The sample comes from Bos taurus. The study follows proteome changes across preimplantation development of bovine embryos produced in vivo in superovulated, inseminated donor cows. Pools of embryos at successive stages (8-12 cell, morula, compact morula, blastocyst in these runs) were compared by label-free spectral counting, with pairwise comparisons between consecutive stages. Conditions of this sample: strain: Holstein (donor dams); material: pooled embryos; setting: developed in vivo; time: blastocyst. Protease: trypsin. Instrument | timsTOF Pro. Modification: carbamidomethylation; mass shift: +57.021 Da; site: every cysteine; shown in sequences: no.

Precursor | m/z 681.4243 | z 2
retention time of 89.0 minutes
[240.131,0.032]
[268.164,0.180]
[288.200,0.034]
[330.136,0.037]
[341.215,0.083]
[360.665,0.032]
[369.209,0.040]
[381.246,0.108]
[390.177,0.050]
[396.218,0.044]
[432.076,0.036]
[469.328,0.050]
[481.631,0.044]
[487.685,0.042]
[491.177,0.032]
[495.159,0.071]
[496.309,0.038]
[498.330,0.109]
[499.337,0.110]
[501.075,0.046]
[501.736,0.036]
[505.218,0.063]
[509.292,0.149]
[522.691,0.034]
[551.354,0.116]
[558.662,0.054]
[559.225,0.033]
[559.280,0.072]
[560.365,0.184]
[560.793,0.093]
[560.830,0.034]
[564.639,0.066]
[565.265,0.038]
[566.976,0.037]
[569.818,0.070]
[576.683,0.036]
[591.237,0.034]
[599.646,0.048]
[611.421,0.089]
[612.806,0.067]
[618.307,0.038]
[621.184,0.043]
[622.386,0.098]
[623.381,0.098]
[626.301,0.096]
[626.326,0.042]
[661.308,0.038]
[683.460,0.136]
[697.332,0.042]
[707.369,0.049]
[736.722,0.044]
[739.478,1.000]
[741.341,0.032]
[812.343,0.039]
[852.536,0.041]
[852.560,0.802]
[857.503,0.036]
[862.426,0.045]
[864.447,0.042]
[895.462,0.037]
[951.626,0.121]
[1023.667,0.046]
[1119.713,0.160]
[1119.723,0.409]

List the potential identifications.
LEPAVLGALPLLR
Certainty: high, 99%
Competing matches: none in contention

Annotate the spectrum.
288.200: y2 | 498.330: y4 | 611.421: y5 | 739.478: y7 | 852.560: y8 | 951.626: y9 | 1119.723: y11 | 560.365: y11²⁺ | 623.381: b6 | 268.164: int PAV | 341.215: int AVLG | 381.246: int PAVL

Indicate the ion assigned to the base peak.
The m/z 739.478 peak is y7, meaning the last 7 residues (GALPLLR), charge 1+.

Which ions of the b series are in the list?
b6.